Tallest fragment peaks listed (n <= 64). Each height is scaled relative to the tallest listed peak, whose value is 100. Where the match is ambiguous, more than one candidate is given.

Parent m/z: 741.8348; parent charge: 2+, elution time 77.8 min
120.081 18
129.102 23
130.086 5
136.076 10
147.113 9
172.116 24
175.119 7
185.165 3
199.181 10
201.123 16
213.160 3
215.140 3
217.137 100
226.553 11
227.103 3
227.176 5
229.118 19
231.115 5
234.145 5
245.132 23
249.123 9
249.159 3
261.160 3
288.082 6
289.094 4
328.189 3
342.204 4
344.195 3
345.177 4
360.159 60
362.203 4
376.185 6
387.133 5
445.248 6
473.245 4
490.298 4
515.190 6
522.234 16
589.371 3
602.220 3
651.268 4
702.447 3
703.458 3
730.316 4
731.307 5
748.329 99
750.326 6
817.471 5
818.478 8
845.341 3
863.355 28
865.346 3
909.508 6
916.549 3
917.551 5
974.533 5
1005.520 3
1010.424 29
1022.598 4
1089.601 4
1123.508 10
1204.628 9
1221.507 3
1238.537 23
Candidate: MIDLFDPEC(cam)QSK
Match probability: 99%
Next best: nothing close
Formula: C63H99N15O22S2
Share of listed intensity explained: 75%
From protein: Ribosome biogenesis GTPase YqeH (Ferpe_1604, H9UDS0)
Position in protein: 215-226
Taxon: Fervidobacterium pennivorans
Order not fixed by the main ion series: M1-I2, P7-E8
Fragment assignments:
147.113	y1
234.145	y2
362.203	y3
522.234	y4
748.329	y6
863.355	y7
1010.424	y8
1123.508	y9
1238.537	y10
245.132	b2
360.159	b3
473.245	b4
129.102	y1-H2O
130.086	y1-NH3
344.195	y3-H2O
345.177	y3-NH3
730.316	y6-H2O
731.307	y6-NH3
845.341	y7-H2O
1221.507	y10-NH3
217.137	a2
445.248	a4
201.123	internal-ID-CO
227.103	internal-PE
229.118	internal-ID
261.160	internal-LF
289.094	internal-C(cam)Q
342.204	internal-IDL
376.185	internal-DLF
387.133	internal-PEC(cam)
515.190	internal-PEC(cam)Q
602.220	internal-PEC(cam)QS
120.081	F immonium

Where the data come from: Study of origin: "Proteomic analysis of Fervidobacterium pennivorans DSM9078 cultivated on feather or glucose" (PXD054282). Organism of origin: Fervidobacterium pennivorans DSM 9078. The sample: strain: DSM 9078; genome: CP003260. enzyme=trypsin. The spectra were recorded on Orbitrap Exploris 480.